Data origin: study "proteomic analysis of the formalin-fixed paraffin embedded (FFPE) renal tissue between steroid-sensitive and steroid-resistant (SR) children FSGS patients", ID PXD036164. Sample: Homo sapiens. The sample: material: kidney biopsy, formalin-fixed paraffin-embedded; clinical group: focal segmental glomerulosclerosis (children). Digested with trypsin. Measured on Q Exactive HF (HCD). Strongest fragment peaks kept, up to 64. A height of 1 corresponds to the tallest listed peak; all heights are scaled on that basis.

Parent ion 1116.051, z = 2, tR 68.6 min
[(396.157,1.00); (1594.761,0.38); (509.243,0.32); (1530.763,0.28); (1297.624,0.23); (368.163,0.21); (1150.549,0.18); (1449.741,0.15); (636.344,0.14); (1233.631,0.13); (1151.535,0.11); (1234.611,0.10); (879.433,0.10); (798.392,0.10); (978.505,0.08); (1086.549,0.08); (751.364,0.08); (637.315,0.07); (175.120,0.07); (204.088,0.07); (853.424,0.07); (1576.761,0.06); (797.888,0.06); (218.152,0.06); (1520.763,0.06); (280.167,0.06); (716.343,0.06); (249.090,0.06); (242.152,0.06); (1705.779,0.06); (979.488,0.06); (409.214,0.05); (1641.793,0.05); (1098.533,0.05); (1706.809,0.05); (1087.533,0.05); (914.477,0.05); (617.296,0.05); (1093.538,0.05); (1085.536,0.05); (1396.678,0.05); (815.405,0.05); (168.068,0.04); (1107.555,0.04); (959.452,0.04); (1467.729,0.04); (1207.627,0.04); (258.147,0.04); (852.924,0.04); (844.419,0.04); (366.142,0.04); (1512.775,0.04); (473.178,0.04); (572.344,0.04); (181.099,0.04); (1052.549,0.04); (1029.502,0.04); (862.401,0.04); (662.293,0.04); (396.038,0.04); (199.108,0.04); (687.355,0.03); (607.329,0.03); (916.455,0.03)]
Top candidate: [Formyl]-GYFIQPTVFGDVQDGM[Oxidation]TIAK
Conf.: 0.90
Could also be: n/a
Mods: formylation on the N-terminus and oxidation on M16; Theoretical neutral mass: 2230.0616 Da; Cleavages seen: 13 of 19; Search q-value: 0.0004; Source protein: Aldehyde dehydrogenase, mitochondrial (ALDH2, P05091); Position in protein: 395-414; Protein's organism: Homo sapiens
Peak assignments:
PT-18 internal	181.099
PT internal	199.108
y(2)	218.152
IQ internal	242.152
b(2)	249.090
a(3)	368.163
b(3)	396.157
b(4)	509.243
y(6)-64	572.344
PTVFGD internal	617.296
y(6)	636.344
b(5)	637.315
b(6)-18	716.343
y(7)	751.364
y(15)^2	797.888
y(15)^2 M+1	798.392
y(16)-18^2	852.924
y(16)-17^2	853.424
y(8)-17	862.401
y(8)	879.433
b(8)-18	916.455
y(9)	978.505
y(11)-64	1086.549
y(10)	1093.538
precursor-17^2	1107.555
y(11)	1150.549
y(12)	1297.624
y(13)	1396.678
y(15)-18	1576.761
y(15)	1594.761